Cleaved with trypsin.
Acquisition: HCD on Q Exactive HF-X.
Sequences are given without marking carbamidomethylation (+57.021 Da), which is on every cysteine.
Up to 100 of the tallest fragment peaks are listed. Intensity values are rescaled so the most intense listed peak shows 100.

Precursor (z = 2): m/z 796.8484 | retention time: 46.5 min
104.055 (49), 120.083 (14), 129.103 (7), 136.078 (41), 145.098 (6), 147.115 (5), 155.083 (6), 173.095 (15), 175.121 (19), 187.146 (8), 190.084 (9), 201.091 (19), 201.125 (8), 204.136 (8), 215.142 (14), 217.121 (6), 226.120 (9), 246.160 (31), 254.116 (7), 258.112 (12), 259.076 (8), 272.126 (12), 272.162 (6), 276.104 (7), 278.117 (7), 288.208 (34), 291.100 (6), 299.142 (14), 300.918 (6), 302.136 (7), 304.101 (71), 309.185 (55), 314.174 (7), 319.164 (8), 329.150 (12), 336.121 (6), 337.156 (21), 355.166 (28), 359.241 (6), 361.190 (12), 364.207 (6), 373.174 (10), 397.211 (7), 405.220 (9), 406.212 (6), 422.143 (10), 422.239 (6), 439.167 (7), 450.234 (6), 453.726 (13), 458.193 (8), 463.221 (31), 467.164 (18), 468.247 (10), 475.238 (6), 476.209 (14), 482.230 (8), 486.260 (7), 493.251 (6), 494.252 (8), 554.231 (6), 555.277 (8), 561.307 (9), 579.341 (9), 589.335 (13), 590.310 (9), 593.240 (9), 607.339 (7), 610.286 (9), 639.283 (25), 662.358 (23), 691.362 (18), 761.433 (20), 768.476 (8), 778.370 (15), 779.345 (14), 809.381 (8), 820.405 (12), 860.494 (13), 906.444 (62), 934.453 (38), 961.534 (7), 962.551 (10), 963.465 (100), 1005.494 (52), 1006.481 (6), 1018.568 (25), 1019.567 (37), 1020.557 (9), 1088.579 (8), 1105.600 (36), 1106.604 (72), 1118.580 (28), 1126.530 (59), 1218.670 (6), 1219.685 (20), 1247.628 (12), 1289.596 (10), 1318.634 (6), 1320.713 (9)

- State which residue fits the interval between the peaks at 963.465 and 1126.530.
  Observed difference: 163.065. Matching residue: tyrosine (Y). Residue mass: 163.063.

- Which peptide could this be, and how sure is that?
  DGMYYGPGIYDDAR [99%]

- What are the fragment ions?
  y(1) = 175.121 | y(2) = 246.160 | y(3) = 361.190 | y(5) = 639.283 | y(7) = 809.381 | y(8) = 906.444 | y(8)^2 = 453.726 | y(9) = 963.465 | y(10) = 1126.530 | y(11) = 1289.596 | b(3) = 304.101 | b(4) = 467.164 | a(3) = 276.104 | a(4) = 439.167 | immonium M = 104.055 | immonium Y = 136.078
Looks chimeric with: SSTAELANETCAAIR, charge 2, m/z 797.39; its peaks: y(2) = 288.208 | b(5) = 476.209 | y(6) = 691.362 | y(7) = 820.405 | y(8) = 934.453 | y(9) = 1005.494 | y(10) = 1118.580 | y(11) = 1247.628